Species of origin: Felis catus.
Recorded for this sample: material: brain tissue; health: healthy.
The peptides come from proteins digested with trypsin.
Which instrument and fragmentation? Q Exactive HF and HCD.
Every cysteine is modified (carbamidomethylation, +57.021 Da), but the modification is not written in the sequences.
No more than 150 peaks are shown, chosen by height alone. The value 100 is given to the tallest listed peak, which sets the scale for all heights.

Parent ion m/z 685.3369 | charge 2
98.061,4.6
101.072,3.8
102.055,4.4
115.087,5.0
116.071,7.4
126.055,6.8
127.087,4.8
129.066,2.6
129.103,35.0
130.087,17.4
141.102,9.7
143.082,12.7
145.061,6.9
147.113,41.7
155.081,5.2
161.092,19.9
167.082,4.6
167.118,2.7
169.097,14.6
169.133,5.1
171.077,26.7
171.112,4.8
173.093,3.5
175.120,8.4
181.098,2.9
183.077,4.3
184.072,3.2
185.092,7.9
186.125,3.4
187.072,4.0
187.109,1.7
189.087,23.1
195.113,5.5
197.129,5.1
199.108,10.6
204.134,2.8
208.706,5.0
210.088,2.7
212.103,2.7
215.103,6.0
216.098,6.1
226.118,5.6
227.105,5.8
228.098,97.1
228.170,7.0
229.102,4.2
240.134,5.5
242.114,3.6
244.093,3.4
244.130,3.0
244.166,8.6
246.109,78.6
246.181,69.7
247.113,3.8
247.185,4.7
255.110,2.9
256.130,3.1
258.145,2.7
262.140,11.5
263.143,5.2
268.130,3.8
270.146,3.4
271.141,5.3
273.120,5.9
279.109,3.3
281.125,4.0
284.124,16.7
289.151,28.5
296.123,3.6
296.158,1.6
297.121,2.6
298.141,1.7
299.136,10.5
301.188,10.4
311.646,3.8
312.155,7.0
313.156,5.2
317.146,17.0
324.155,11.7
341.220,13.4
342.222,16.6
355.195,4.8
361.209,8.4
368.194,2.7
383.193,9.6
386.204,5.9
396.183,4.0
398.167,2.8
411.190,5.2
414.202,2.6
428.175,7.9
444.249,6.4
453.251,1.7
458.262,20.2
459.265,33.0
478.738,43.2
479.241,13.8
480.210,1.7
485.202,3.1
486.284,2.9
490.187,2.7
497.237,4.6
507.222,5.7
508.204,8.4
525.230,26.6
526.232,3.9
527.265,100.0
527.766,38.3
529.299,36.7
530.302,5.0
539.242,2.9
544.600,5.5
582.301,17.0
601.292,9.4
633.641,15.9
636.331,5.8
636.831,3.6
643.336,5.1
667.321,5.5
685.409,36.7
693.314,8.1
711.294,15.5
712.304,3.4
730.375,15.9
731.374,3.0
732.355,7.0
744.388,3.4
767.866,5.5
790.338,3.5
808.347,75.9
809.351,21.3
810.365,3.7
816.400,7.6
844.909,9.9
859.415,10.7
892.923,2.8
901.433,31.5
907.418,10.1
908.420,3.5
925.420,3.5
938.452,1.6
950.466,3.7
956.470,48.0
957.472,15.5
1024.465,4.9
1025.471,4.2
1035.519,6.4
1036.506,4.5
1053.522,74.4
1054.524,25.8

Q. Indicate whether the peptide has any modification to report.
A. None.

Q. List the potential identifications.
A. TSGAPPESNPADVK
Conf.: 0.99

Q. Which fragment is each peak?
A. 147.113 = y1 +K | 246.181 = y2 +V | 361.209 = y3 +D | 529.299 = y5 +PA | 643.336 = y6 +N | 730.375 = y7 +S | 859.415 = y8 +E | 956.470 = y9 +P | 478.738 = y9 2+ | 1053.522 = y10 +P | 527.265 = y10 2+ | 189.087 = b2 +TS | 246.109 = b3 +G | 317.146 = b4 +A | 414.202 = b5 +P | 129.103 = y1-H2O | 130.087 = y1-NH3 | 228.170 = y2-H2O | 938.452 = y9-H2O | 1035.519 = y10-H2O | 1036.506 = y10-NH3 | 171.077 = b2-H2O | 228.098 = b3-H2O | 299.136 = b4-H2O | 161.092 = a2 | 289.151 = a4 | 386.204 = a5 | 101.072 = GA-CO internal | 129.066 = GA internal | 141.102 = AP-CO internal | 145.061 = SG internal | 167.118 = PP-CO internal | 169.097 = AP internal | 187.072 = AD internal | 187.109 = DV-CO internal | 195.113 = PP internal | 199.108 = PE-CO internal | 212.103 = NP internal | 215.103 = DV internal | 216.098 = SGA internal | 226.118 = GAP internal | 227.105 = PE internal | 284.124 = PAD internal | 324.155 = PPE internal | 383.193 = PADV internal | 398.167 = NPAD internal | 411.190 = PPES internal | 428.175 = PESN internal | 525.230 = PPESN internal | 102.055 = imm(E) | 229.102 = b3-H2O M+1 | 247.113 = b3 M+1 | 247.185 = y2 M+1 | 479.241 = y9 2+ M+1 | 526.232 = PPESN internal M+1 | 527.766 = y10 2+ M+1 | 530.302 = y5 M+1 | 731.374 = y7 M+1 | 957.472 = y9 M+1 | 1054.524 = y10 M+1

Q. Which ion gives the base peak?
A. Identity of m/z 527.265: y10 2+ - the last 10 residues (PPESNPADVK), charge 2+.